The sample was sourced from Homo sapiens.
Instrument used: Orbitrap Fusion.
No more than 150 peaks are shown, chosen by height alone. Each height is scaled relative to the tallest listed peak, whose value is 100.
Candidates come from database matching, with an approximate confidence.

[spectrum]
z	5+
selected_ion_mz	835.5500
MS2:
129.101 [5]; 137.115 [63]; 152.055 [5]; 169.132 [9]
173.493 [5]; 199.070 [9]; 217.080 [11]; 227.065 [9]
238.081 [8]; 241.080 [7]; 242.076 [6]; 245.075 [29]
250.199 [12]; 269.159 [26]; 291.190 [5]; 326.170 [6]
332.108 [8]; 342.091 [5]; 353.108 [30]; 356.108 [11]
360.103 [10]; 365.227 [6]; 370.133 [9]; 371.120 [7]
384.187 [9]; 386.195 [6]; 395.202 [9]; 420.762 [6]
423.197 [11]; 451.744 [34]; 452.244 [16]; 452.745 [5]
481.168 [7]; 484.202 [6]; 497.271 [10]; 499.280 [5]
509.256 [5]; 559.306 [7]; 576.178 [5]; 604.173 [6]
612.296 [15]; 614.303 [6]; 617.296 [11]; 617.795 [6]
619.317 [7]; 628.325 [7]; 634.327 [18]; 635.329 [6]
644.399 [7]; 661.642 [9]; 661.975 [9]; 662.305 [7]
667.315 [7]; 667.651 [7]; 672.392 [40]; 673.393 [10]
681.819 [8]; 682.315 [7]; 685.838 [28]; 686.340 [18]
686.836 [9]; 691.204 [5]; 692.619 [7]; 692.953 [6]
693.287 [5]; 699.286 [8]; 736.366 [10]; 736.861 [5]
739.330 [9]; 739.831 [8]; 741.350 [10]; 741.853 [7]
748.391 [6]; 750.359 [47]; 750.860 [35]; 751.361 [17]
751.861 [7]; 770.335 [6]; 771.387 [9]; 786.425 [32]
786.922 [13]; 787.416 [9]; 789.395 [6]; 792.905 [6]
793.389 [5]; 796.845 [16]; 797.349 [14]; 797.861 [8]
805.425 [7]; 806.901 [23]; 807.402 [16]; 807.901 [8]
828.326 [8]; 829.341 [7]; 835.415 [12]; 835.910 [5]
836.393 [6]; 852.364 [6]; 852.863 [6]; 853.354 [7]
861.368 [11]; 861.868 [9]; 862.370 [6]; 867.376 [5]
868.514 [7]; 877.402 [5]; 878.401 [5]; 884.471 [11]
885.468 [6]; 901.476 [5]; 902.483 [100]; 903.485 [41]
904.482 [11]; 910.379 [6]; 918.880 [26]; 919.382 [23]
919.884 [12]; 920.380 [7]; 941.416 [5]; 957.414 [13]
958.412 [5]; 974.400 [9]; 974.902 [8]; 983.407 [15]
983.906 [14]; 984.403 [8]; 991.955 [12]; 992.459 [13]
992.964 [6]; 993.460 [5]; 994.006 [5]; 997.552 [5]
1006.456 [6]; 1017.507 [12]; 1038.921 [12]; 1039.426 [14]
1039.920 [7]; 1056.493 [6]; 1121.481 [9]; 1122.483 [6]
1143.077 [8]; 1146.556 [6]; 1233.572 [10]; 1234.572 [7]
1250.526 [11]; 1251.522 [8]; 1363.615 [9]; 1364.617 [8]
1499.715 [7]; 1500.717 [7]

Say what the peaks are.
902.483 y8, 750.359 b13^2, 903.485 y8 M+1, 672.392 b6, 750.860 b13^2 M+1, 451.744 y8^2, 245.075 int. ED, 685.838 b12^2, 269.159 y2, 918.880 y16^2, 919.382 y16^2 M+1, 806.901 b14^2, 686.340 b12^2 M+1, 634.327 int. PGK(+8)DLD, 751.361 b13^2 M+2, 807.402 b14^2 M+1, 452.244 y8^2 M+1, 796.845 y14^2, 612.296 y5, 797.349 y14^2 M+1, 1039.426 y18-NH3^2 M+1, 992.459 b18-H3PO4^2 M+1, 991.955 b18-H3PO4^2, 250.199 b2, 1038.921 y18-NH3^2, 1017.507 y9, 919.884 y16^2 M+2, 861.368 y15^2, 904.482 y8 M+2, 423.197 int. DLGH, 617.296 y11^2, 217.080 int. ES, 884.471 y8-H2O, 673.393 b6 M+1, 741.350 b13-H2O^2, 360.103 int. DED, 497.271 y4, 1233.572 y11, 739.330 y13^2, 686.836 b12^2 M+2, 384.187 y3, 199.070 int. ES-H2O, 861.868 y15^2 M+1, 227.065 int. ED-H2O, 699.286 int. PVEEED, 332.108 int. DES, 807.901 b14^2 M+2, 739.831 y13^2 M+1, 797.861 y14^2 M+2, 681.819 y12^2, 741.853 b13-H2O^2 M+1, 619.317 b11-H2O^2, 805.425 y7, 1039.920 y18-NH3^2 M+2, 868.514 b8, 1500.717 b13 M+1, 1234.572 y11 M+1, 682.315 y12^2 M+1, 920.380 y16^2 M+3, 1499.715 b13, 628.325 b11^2, 751.861 b13^2 M+3, 853.354 y15-H2O^2 M+2, 644.399 a6, 365.227 b3, 852.364 y15-H2O^2, 617.795 y11^2 M+1, 862.370 y15^2 M+2, 635.329 int. PGK(+8)DLD M+1, 885.468 y8-H2O M+1, 852.863 y15-H2O^2 M+1, 326.170 int. PVE, 992.964 b18-H3PO4^2 M+2, 1146.556 y10, 997.552 b9, 993.460 b18-H3PO4^2 M+3, 509.256 y9^2, 342.091 int. DED-H2O, 499.280 b9^2, 291.190 int. PGK(+8), 452.745 y8^2 M+2

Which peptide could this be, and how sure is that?
1) LK(+8)DLGHPVEEEDELES(ph)GDQEDEDDESEDPGK(+8)DLDHI: secure

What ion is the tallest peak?
The ion y8 gives the peak at m/z 902.483; it corresponds to the last 8 residues (PGKDLDHI), charge 1+.